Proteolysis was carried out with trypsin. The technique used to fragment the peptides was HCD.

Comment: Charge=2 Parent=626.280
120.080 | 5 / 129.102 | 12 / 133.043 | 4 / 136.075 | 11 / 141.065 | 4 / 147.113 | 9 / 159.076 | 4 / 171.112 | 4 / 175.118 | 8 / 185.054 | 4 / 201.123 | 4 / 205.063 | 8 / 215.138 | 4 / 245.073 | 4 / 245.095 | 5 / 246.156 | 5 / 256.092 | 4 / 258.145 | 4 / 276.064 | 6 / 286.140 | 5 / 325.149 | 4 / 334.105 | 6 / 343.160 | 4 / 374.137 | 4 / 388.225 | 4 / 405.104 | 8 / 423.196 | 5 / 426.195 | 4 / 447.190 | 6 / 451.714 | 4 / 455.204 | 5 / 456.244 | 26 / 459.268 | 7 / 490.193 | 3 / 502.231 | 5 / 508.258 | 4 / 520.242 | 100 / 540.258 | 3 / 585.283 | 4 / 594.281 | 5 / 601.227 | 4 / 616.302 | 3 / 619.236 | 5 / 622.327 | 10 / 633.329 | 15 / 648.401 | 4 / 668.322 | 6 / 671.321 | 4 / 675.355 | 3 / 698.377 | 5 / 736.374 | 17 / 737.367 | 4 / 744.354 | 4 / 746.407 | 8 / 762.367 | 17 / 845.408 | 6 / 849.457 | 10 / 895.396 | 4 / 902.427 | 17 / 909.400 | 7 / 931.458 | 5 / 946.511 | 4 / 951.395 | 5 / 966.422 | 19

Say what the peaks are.
147.113 y1, 423.196 y3, 520.242 y4, 633.329 y5, 762.367 y6, 909.400 y7, 455.204 y7++, 966.422 y8, 540.258 y9++, 286.140 b3, 343.160 b4, 490.193 b5, 619.236 b6, 129.102 y1-H2O, 456.244 y4-CH4SO, 502.231 y4-H2O, 616.302 y5-NH3, 744.354 y6-H2O, 845.408 y7-CH4SO, 902.427 y8-CH4SO, 508.258 y9-CH4SO++, 325.149 b4-H2O, 426.195 b5-CH4SO, 601.227 b6-H2O, 668.322 b7-CH4SO, 258.145 a3, 594.281 parent-CH4SO++, 171.112 internal-LG, 205.063 internal-GM[Oxidation], 245.095 internal-PM[Oxidation], 334.105 internal-GM[Oxidation]E, 374.137 internal-PM[Oxidation]E, 447.190 internal-LGM[Oxidation]E

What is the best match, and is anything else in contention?
GDLGM[Oxidation]EIPM[Oxidation]EK
Confidence: good

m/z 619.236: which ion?
The peak at m/z 619.236 is b6: the first 6 residues (GDLGME), charge 1+.